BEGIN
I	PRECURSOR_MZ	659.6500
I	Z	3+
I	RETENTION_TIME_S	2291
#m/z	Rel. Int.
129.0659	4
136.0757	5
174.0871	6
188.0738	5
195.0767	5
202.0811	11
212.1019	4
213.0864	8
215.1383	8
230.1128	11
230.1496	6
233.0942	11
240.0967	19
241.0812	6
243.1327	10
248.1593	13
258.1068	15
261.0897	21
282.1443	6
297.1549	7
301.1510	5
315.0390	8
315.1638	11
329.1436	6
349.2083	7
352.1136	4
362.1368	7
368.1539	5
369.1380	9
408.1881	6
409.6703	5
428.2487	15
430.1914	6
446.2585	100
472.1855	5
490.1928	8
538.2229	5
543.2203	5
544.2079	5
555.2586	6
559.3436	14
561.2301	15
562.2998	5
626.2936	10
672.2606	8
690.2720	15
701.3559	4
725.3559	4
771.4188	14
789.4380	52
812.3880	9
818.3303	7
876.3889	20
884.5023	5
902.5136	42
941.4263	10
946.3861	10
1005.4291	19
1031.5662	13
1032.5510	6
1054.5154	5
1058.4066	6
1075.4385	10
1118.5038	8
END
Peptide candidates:
1) METQAEQQELETLPTTK	0.99
Molecular formula: C82H137N21O33S; Theoretical neutral mass: 1975.9408 Da; Explained intensity: 69%; Backbone bonds with an ion: 13 of 16; Measured neutral mass: 1975.928 Da
Identified fragments: 212.1019: int TQ-H2O | 215.1383: int TL | 230.1128: int TQ | 230.1496: y2-H2O | 233.0942: a2 | 240.0967: int EQ-H2O | 243.1327: int EL | 248.1593: y2 | 258.1068: int EQ | 261.0897: b2 | 301.1510: int TQA | 329.1436: int QAE | 349.2083: y3 | 362.1368: b3 | 428.2487: y4-H2O | 430.1914: int ETQA | 446.2585: y4 | 472.1855: b4-H2O | 490.1928: b4 | 543.2203: b5-H2O | 544.2079: b5-NH3 | 559.3436: y5 | 561.2301: b5 | 672.2606: b6-H2O | 690.2720: b6 | 771.4188: y7-H2O | 789.4380: y7 | 818.3303: b7 | 884.5023: y8-H2O | 902.5136: y8 | 946.3861: b8 | 1031.5662: y9 | 1058.4066: b9-NH3 | 1075.4385: b9

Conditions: The sample was sourced from Homo sapiens. The proteins had been digested by trypsin. Fragmentation = HCD.